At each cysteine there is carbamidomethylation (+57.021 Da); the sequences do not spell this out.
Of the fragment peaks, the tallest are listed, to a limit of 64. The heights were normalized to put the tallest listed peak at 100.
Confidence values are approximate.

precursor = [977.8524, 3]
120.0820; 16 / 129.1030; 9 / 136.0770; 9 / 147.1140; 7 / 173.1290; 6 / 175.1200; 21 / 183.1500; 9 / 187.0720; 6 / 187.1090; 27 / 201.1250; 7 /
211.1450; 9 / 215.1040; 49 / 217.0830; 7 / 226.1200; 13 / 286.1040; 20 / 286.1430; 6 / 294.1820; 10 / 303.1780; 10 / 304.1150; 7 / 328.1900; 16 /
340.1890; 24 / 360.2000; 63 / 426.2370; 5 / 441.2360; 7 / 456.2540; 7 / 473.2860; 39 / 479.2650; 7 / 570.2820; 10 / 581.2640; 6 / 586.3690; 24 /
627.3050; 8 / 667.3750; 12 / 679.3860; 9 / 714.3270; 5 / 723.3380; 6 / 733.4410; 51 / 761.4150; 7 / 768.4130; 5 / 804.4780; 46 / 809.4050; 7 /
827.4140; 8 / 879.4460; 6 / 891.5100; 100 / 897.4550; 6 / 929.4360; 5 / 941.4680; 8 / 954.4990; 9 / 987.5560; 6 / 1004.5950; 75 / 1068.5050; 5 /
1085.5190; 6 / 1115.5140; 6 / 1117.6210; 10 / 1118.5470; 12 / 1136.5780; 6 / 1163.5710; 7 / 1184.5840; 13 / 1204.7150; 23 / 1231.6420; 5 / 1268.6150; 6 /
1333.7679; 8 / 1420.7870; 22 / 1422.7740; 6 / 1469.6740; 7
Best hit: DVLPLETEGSLNSGVSESLLSAFLIGQR (firm, 99%)
PTMs: none | Molecular formula: C128H211N33O45 | Share of listed intensity explained: 79% | Backbone bonds with an ion: 18 of 27 | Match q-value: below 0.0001 | Neutral mass: 2930.535 Da | Order taken from the database: D1-V2, P4-E6, S10-V15, S18-L19
Identified fragments:
120.0820 → F immonium
173.1290 → internal SL-CO
175.1200 → y1
183.1500 → internal LP-CO
187.0720 → internal EG
187.1090 → a2
201.1250 → internal SL
211.1450 → internal LP
215.1040 → b2
217.0830 → internal SE
286.1040 → internal SES-H2O
303.1780 → y2
304.1150 → internal SES
328.1900 → b3
340.1890 → internal PLE
360.2000 → y3
441.2360 → internal PLET
456.2540 → y4-NH3
473.2860 → y4
570.2820 → internal PLETE
586.3690 → y5
627.3050 → internal PLETEG
667.3750 → b6
733.4410 → y6
768.4130 → b7
804.4780 → y7
879.4460 → b8-H2O
891.5100 → y8
897.4550 → b8
954.4990 → b9
987.5560 → y9-NH3
1004.5950 → y9
1136.5780 → b11-H2O
1204.7150 → y11
1333.7679 → y12
1420.7870 → y13

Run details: The specimen is from Arabidopsis thaliana. Conditions of this sample: strain: Col-0; genotype: wild type; material: seedlings (cotyledons); treatment: none (no lincomycin); time: 6 days after sowing; extract: soluble protein fraction. Digestion: trypsin. Spectra from Q Exactive.